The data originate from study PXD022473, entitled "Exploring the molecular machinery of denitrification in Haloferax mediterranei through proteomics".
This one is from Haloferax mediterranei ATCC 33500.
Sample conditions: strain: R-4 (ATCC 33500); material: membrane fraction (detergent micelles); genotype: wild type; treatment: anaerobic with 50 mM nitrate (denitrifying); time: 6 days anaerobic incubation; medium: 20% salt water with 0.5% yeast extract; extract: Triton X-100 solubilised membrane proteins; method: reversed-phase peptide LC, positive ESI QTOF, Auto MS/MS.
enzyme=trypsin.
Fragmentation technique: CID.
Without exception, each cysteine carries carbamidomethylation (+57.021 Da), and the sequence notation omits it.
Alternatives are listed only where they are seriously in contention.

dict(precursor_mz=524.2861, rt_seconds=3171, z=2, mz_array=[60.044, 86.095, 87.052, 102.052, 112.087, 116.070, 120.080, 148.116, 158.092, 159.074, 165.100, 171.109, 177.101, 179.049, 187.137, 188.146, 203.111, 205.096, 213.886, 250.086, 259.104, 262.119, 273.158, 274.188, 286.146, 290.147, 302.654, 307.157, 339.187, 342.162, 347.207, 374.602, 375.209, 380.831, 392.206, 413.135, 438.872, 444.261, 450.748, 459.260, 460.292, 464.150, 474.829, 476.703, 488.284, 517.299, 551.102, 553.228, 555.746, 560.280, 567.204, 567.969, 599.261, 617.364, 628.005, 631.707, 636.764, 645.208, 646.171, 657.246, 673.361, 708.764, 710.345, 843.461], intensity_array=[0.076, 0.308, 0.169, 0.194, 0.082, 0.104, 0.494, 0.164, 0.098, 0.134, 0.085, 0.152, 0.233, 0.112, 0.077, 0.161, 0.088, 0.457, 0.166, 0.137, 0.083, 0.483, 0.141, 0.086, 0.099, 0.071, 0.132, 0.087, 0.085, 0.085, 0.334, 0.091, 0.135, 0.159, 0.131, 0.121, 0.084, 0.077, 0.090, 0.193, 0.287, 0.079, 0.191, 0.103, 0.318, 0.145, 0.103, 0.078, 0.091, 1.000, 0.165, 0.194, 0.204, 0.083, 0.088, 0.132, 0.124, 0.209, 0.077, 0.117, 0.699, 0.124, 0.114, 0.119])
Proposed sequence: FGGLIGDNVR 0.99
PTMs: none
Formula: C46H74N14O14
Calculated monoisotopic mass: 1046.5509 Da
Error: +6.4 ppm
Neutral mass: 1046.558 Da
Fragment ions: 86.095 imm. L/I; 112.087 imm. R-17; 120.080 imm. F; 158.092 y1-17; 177.101 a2; 205.096 b2; 262.119 b3; 274.188 y2; 347.207 a4; 375.209 b4; 450.748 y9^2; 460.292 a5; 488.284 b5; 560.280 y5; 673.361 y6; 843.461 y8